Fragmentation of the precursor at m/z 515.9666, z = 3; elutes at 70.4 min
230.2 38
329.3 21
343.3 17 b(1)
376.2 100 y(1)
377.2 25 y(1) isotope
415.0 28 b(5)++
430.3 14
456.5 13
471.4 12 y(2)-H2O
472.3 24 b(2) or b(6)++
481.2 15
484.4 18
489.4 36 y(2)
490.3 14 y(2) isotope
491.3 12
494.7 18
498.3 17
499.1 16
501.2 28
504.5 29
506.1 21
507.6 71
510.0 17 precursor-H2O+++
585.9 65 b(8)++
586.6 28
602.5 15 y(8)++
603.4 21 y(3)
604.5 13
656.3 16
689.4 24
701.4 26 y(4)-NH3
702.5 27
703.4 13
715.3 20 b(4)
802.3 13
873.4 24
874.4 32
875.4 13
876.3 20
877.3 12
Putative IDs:
1. (tmt)-LEENIDNIK(tmt) (98%)
Mods: a TMT 6/10/11-plex tag on the N-terminus and a TMT 6/10/11-plex tag on K9 | Matched intensity: 43% | Bond coverage: 6 of 8 | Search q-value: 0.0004 | Protein: DNA repair protein RAD50 (RAD50, Q92878) | Taxon: Homo sapiens | Observed mass: 1544.878 Da | Order not shown by the fragments: E2-N4

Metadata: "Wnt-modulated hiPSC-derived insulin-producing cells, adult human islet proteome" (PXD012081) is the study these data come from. The material is from Homo sapiens. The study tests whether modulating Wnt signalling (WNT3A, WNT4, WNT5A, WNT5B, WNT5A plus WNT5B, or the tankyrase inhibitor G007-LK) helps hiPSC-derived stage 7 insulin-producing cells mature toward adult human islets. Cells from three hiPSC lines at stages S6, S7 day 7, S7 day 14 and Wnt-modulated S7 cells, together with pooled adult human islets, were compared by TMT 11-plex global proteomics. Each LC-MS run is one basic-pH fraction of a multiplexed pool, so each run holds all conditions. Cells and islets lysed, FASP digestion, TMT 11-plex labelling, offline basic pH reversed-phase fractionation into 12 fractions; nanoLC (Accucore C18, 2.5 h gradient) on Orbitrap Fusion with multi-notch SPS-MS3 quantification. The sample: run type: fraction series; material: hiPSC-derived pancreatic endocrine cells and adult pancreatic islets (mixed in TMT pool); extract: basic pH reversed-phase peptide fraction. Enzymatic digestion was performed using trypsin. Instrument and fragmentation method: Orbitrap Fusion, CID. The fragment scans are low resolution (about ±0.5 m/z).